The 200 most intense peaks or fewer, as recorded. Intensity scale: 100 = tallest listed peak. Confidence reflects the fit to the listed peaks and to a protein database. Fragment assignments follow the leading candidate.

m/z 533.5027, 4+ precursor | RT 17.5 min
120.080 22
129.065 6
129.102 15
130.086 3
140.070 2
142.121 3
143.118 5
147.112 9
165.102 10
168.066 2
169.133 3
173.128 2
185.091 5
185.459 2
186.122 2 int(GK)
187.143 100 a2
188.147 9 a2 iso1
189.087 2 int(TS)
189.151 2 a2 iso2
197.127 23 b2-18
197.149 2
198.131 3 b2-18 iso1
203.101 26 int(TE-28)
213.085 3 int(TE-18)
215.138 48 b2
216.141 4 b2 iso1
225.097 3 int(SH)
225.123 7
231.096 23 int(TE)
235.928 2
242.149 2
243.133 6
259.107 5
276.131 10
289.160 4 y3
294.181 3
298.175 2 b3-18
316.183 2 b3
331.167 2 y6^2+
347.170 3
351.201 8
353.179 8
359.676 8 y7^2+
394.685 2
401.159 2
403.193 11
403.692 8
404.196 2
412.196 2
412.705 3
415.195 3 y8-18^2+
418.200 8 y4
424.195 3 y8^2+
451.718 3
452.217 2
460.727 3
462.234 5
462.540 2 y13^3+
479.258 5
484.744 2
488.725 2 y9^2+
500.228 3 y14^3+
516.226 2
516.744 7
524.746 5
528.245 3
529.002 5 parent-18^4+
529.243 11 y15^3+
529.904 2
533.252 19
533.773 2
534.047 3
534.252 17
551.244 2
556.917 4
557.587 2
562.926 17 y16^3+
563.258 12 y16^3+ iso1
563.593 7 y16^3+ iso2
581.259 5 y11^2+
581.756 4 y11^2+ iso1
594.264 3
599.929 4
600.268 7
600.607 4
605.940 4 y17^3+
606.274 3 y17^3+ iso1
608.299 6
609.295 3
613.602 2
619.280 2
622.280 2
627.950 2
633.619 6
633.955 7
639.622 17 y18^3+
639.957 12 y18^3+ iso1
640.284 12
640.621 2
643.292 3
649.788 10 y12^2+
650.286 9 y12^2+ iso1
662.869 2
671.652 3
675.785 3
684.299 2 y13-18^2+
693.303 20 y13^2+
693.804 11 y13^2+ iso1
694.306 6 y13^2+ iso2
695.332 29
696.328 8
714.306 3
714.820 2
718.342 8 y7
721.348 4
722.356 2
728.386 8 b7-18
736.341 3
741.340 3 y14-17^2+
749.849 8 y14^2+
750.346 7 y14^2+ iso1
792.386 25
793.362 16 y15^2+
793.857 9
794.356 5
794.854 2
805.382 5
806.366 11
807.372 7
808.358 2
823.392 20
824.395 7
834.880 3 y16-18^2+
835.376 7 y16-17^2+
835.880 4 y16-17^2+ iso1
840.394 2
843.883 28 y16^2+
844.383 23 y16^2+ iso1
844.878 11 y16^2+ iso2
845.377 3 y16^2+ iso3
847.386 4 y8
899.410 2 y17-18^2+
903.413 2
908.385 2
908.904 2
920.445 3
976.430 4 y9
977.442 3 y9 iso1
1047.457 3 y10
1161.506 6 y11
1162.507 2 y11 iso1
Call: TLTETSLSHNAEEGKDEGGR
Est. probability: 99%
Alternative assignments: none
PTMs: none
Elemental formula: C85H139N27O37
Calculated mass: 2129.9825 Da
Precursor mass error: -0.4 ppm
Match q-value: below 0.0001
Organism: Caenorhabditis elegans
Residues whose order the peaks leave open: T1-L2, K15-D16, G18-R20

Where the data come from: The material is from Caenorhabditis elegans. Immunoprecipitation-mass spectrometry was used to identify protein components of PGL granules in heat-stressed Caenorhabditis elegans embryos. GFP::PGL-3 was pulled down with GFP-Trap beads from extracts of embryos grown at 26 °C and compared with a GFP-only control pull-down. enzyme=trypsin. Mass spectrometer: Orbitrap Exploris 480. Fragmentation method: HCD.